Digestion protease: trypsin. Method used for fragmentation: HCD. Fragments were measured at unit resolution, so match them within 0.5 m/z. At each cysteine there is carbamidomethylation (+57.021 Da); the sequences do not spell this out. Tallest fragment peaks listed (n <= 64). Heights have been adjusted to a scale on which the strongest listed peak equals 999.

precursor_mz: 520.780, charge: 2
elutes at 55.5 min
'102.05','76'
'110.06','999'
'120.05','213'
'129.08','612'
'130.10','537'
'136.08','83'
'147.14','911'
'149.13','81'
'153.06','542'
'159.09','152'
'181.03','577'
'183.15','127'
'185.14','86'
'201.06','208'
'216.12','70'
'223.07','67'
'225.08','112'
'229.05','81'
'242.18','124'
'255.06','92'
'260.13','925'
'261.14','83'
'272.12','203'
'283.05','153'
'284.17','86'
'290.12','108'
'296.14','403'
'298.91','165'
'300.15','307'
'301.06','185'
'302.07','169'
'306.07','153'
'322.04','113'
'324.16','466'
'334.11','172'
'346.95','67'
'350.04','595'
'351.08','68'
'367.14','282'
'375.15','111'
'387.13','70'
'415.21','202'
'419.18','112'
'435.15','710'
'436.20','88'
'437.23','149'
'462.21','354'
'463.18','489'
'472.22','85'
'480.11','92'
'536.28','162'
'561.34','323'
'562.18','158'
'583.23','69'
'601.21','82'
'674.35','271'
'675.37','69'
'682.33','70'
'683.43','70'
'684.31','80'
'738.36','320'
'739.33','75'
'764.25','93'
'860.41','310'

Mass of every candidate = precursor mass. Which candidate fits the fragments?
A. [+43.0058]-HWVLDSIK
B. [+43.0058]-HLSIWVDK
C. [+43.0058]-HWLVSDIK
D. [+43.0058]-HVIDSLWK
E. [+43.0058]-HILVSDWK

[+43.0058]-HWLVSDIK, candidate C.

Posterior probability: 85%
Peak assignments: 110.06 is imm. H, 129.08 is y1-H2O, 147.14 is y1, 153.06 is a1, 159.09 is imm. W, 181.03 is b1, 242.18 is y2-H2O, 260.13 is y2, 367.14 is b2, 375.15 is y3, 462.21 is y4, 480.11 is b3, 561.34 is y5, 562.18 is y5 iso1, 674.35 is y6, 675.37 is y6 iso1, 860.41 is y7